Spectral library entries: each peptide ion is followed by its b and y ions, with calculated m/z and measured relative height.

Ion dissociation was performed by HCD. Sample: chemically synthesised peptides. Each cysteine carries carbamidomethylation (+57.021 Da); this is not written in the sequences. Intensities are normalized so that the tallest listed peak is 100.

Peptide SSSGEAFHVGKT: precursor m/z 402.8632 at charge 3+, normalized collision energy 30
120.066 71 y_1+
175.071 100 b_2+
248.160 15 y_2+
271.158 13 y_5++
305.182 42 y_3+
344.692 11 y_6++
380.211 23 y_7++
404.250 43 y_4+
444.732 14 y_8++
473.243 54 y_9++
516.759 37 y_10++
541.309 44 y_5+
560.275 5 y_11++
688.378 40 y_6+
759.415 45 y_7+
888.457 11 y_8+
945.479 24 y_9+

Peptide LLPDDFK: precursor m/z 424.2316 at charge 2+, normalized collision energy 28
147.113 3 y_1+
227.175 17 b_2+
294.181 22 y_2+
311.148 32 y_5++
409.208 9 y_3+
524.235 7 y_4+
621.288 100 y_5+
734.372 3 y_6+

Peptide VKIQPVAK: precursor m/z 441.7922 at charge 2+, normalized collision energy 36
147.113 24 y_1+
218.150 52 y_2+
228.171 16 b_2+
317.218 7 y_3+
341.255 9 b_3+
392.258 12 y_7++
414.271 100 y_4+
469.313 4 b_4+
542.330 3 y_5+
566.366 4 b_5+
655.414 26 y_6+
783.509 7 y_7+

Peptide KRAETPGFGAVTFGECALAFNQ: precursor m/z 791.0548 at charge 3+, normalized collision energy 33
147.076 100 y_1+
261.119 32 y_2+
370.706 1 b_7++
408.188 6 y_3+
444.240 3 b_8++
472.751 6 b_9++
479.225 2 y_4+
485.283 4 b_4+
508.270 19 b_10++
557.804 8 b_11++
586.331 7 b_5+
608.328 9 b_12++
681.862 9 b_13++
710.373 6 b_14++
740.405 2 b_7+
774.894 10 b_15++
854.909 8 b_16++
887.473 3 b_8+
890.428 25 b_17++
944.495 3 b_9+
946.970 14 b_18++
982.488 15 b_19++
1015.532 7 b_10+
1056.023 3 b_20++
1113.044 3 b_21++
1114.600 5 b_11+
1215.648 2 b_12+
1362.716 1 b_13+

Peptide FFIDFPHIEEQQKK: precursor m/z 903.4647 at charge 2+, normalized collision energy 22
147.113 7 y_1+
275.208 8 y_2+
295.144 30 b_2+
403.266 5 y_3+
408.228 6 b_3+
520.280 8 y_8++
523.255 37 b_4+
531.325 11 y_4+
568.807 11 y_9++
642.341 78 y_10++
660.367 12 y_5+
670.324 21 b_5+
699.854 34 y_11++
756.396 39 y_12++
766.364 6 b_12++
767.376 5 b_6+
789.410 17 y_6+
829.930 7 y_13++
830.412 30 b_13++
902.494 11 y_7+
1017.519 14 b_8+
1039.553 9 y_8+
1136.606 100 y_9+
1146.562 6 b_9+
1275.604 10 b_10+
1283.674 28 y_10+
1398.701 16 y_11+
1403.663 8 b_11+
1511.785 5 y_12+

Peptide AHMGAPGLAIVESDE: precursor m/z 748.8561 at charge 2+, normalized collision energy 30
148.060 38 y_1+
209.103 14 b_2+
263.087 39 y_2+
340.144 8 b_3+
350.119 31 y_3+
368.184 6 b_8++
397.165 10 b_4+
403.703 36 b_9++
460.245 30 b_10++
468.202 51 b_5+
479.162 16 y_4+
509.779 11 b_11++
565.255 2 b_6+
574.300 3 b_12++
578.230 16 y_5+
617.816 1 b_13++
622.277 7 b_7+
691.314 4 y_6+
735.361 31 b_8+
762.352 4 y_7+
806.398 100 b_9+
919.482 77 b_10+
1018.550 35 b_11+
1029.510 6 y_10+
1147.593 18 b_12+
1234.625 5 b_13+